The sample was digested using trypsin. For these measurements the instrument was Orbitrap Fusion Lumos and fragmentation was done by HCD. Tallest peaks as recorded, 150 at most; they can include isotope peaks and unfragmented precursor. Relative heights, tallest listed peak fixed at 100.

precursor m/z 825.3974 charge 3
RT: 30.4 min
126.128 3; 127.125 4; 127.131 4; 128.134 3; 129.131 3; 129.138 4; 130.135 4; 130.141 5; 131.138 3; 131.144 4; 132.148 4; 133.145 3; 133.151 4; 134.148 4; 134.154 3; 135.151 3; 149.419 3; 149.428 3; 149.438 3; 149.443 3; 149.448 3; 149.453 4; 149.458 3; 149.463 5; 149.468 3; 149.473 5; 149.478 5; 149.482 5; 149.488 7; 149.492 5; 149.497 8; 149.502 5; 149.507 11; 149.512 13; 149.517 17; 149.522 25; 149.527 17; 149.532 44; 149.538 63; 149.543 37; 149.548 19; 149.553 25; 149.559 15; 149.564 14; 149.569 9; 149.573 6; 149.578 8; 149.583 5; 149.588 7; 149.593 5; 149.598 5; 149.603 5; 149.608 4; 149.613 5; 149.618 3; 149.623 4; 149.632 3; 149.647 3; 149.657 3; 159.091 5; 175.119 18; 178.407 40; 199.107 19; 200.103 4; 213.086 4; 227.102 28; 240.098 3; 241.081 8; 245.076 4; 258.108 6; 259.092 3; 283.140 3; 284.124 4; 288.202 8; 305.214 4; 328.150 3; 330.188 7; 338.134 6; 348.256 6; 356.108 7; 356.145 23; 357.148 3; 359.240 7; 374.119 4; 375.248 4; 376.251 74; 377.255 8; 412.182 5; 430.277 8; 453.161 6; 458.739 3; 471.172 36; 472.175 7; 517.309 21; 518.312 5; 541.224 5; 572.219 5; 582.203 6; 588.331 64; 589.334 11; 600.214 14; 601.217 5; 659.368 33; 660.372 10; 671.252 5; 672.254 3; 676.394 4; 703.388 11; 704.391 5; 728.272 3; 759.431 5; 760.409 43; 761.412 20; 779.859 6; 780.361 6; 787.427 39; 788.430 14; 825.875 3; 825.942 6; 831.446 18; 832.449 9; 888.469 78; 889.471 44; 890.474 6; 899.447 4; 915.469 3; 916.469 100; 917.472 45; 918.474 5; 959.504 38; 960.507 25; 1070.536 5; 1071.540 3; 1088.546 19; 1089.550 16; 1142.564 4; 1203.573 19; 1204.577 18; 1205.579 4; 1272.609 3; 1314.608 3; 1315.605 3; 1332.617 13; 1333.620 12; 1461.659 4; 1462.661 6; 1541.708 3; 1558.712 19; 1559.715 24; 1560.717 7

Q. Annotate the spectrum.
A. [(175.119, "y1"), (288.202, "y2"), (359.240, "y3"), (430.277, "y4"), (517.309, "y5"), (703.388, "y6"), (760.409, "y7"), (831.446, "y8"), (888.469, "y9"), (959.504, "y10"), (1088.546, "y11"), (1203.573, "y12"), (1332.617, "y13"), (1461.659, "y14"), (1558.712, "y15"), (779.859, "y15 2+"), (376.251, "b1"), (588.331, "b3"), (659.368, "b4"), (787.427, "b5"), (916.469, "b6"), (1142.564, "b8"), (1070.536, "y11-H2O"), (1314.608, "y13-H2O"), (899.447, "b6-NH3"), (348.256, "a1"), (759.431, "a5"), (199.107, "int. EP-CO"), (200.103, "int. AQ"), (213.086, "int. PD"), (227.102, "int. EP"), (240.098, "int. QE-H2O"), (241.081, "int. EE-H2O"), (245.076, "int. ED"), (258.108, "int. QE"), (259.092, "int. EE"), (284.124, "int. PDA"), (338.134, "int. EPE-H2O"), (356.108, "int. EED-H2O"), (356.145, "int. EPE"), (374.119, "int. EED"), (412.182, "int. PDAQ"), (471.172, "int. PEED"), (541.224, "int. PDAQE"), (600.214, "int. PEEDE"), (671.252, "int. PEEDEA"), (159.091, "imm. W"), (305.214, "whole tag"), (126.128, "tag reporter"), (127.125, "tag reporter"), (127.131, "tag reporter"), (128.134, "tag reporter"), (129.131, "tag reporter"), (129.138, "tag reporter"), (130.135, "tag reporter"), (130.141, "tag reporter"), (131.138, "tag reporter"), (131.144, "tag reporter"), (132.148, "tag reporter"), (133.145, "tag reporter"), (133.151, "tag reporter"), (134.148, "tag reporter"), (134.154, "tag reporter"), (135.151, "tag reporter"), (357.148, "int. EPE M+1"), (377.255, "b1 M+1"), (472.175, "int. PEED M+1"), (518.312, "y5 M+1"), (589.334, "b3 M+1"), (601.217, "int. PEEDE M+1"), (660.372, "b4 M+1"), (672.254, "int. PEEDEA M+1"), (704.391, "y6 M+1"), (761.412, "y7 M+1"), (780.361, "y15 2+ M+1"), (788.430, "b5 M+1"), (832.449, "y8 M+1"), (889.471, "y9 M+1"), (890.474, "y9 M+2"), (917.472, "b6 M+1"), (918.474, "b6 M+2"), (960.507, "y10 M+1"), (1071.540, "y11-H2O M+1"), (1089.550, "y11 M+1"), (1204.577, "y12 M+1"), (1205.579, "y12 M+2"), (1315.605, "y13-H2O M+1"), (1333.620, "y13 M+1"), (1462.661, "y14 M+1"), (1559.715, "y15 M+1"), (1560.717, "y15 M+2")]

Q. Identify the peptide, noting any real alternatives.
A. (+304.21)-APDAQEPEEDEAGAGWSAALR - almost certain, 99%

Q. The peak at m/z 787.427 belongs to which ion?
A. At m/z 787.427 the ion is b5, which denotes the first 5 residues (APDAQ), charge 1+.

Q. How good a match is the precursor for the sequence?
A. Theory gives m/z 825.3967; the error is then +0.9 ppm.

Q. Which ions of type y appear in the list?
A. y1, y2, y3, y4, y5, y6, y7, y8, y9, y10, y11, y12, y13, y14 and y15.